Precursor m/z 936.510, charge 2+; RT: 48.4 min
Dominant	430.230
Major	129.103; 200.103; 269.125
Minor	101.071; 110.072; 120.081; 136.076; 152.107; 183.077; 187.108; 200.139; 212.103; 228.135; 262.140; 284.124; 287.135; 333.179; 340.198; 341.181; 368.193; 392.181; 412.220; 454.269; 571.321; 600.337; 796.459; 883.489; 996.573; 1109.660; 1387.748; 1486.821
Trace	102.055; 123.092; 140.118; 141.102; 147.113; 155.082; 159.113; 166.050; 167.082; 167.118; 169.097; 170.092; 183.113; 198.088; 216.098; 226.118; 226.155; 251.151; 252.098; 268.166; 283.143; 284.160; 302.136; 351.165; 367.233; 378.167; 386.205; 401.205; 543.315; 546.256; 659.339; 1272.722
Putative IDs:
1. AQSVVDYLISK[Crotonyl]GIPADK - almost certain
Chemical formula: C85H138N20O27; Matched intensity: 76%; Cleavages seen: 15 of 16; Source protein: Outer membrane protein A (ompA, P0A911); Position in protein: 278-294; Organism: Escherichia coli; Residues whose order the peaks leave open: A1-Q2
Ion assignments: 101.071 (Imm-Q); 129.103 (y1-H2O); 136.076 (Imm-Y); 141.102 (internal PA-CO); 147.113 (y1); 159.113 (internal SV-CO); 169.097 (internal PA); 183.077 (b2-NH3); 187.108 (internal SV); 198.088 (internal QS-H2O); 200.103 (b2); 216.098 (internal QS); 262.140 (y2); 268.166 (internal GIP); 269.125 (b3-H2O); 284.124 (internal PAD); 284.160 (internal SK[Crotonyl]); 287.135 (b3); 333.179 (y3); 341.181 (internal SK[Crotonyl]G); 367.233 (internal K[Crotonyl]GI); 368.193 (b4-H2O); 378.167 (internal VDY); 386.205 (b4); 392.181 (internal DYL); 401.205 (internal SVVD); 412.220 (y4-H2O); 430.230 (y4); 454.269 (internal ISK[Crotonyl]G); 543.315 (y5); 600.337 (y6); 796.459 (y7); 883.489 (y8); 996.573 (y9); 1109.660 (y10); 1272.722 (y11); 1387.748 (y12); 1486.821 (y13)

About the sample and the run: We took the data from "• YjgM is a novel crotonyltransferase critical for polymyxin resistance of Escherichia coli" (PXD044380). The analysed material came from Escherichia coli. The sample: material: whole-cell protein; genotype: wild type; extract: crotonyl-lysine peptide enrichment. Digest: trypsin. Instrument: Q Exactive (fragmentation by HCD).